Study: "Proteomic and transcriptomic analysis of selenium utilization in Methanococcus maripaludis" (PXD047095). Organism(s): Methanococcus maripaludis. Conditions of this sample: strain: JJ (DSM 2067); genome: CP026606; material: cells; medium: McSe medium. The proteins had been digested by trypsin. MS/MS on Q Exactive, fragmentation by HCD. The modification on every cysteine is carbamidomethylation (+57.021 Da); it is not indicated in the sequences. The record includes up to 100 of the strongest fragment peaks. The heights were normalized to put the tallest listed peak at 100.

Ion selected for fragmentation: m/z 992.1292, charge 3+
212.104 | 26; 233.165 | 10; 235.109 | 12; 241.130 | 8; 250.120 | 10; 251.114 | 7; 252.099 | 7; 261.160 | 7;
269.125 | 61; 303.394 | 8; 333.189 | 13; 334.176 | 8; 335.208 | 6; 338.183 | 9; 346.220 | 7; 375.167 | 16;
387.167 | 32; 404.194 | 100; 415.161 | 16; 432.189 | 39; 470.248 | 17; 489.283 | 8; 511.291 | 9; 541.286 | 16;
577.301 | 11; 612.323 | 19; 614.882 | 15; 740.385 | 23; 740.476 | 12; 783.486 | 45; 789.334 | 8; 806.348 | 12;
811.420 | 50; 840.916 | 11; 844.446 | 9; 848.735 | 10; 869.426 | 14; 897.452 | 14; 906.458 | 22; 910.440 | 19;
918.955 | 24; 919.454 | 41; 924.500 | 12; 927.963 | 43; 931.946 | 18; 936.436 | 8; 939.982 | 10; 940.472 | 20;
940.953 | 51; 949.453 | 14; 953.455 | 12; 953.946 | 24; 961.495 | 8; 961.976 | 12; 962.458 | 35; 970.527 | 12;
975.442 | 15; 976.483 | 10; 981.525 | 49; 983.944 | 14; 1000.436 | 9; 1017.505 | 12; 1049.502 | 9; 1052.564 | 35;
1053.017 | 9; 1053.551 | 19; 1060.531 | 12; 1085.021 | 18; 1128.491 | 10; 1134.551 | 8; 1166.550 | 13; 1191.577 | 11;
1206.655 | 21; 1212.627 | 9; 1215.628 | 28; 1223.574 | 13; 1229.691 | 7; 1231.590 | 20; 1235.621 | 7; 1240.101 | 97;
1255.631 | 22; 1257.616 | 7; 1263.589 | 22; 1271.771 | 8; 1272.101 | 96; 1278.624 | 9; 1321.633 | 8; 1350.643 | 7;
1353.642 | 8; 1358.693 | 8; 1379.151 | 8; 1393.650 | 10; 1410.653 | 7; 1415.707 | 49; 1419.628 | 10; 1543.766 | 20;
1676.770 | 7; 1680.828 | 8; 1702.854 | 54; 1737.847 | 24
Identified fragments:
333.189  y3 +SAR
470.248  y4 +H
541.286  y5 +A
612.323  y6 +A
740.385  y7 +Q
811.420  y8 +A
924.500  y9 +I
981.525  y10 +G
1052.564  y11 +A
1215.628  y12 +Y
1358.693  y13 +E(me)
1415.707  y14 +G
1543.766  y15 +Q
1680.828  y16 +H
840.916  y16++
1737.847  y17 +G
869.426  y17++
918.955  y18++ +V
1049.502  y20++ +M(ox)N
1085.021  y21++ +A
1166.550  y22++ +Y
1223.574  y23++ +N
1272.101  y24++ +P
1353.642  y25++ +Y
1410.653  y26++ +N
269.125  b3 +GPN
432.189  b4 +Y
806.348  b7 +PNY
910.440  y18-NH3++
1017.505  y20-CH4SO++
1053.017  y21-CH4SO++
1134.551  y22-CH4SO++
1191.577  y23-CH4SO++
1240.101  y24-CH4SO++
1263.589  y24-NH3++
1321.633  y25-CH4SO++
251.114  b3-H2O
252.099  b3-NH3
415.161  b4-NH3
241.130  a3
404.194  a4
212.104  PN internal
235.109  YA internal
375.167  PNY internal
919.454  y18++ isotope
Rank 1: GPNYPNYAM(ox)NVGHQGE(me)YAGIAQAAHSAR
Match confidence: 90%
Formula: C128H188N40O41S
Theoretical neutral mass: 2973.3576 Da
Intensity explained: 57%
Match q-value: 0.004
Neutral mass: 2973.366 Da
Order taken from the database: G1-P2, M9-N10, S26-R28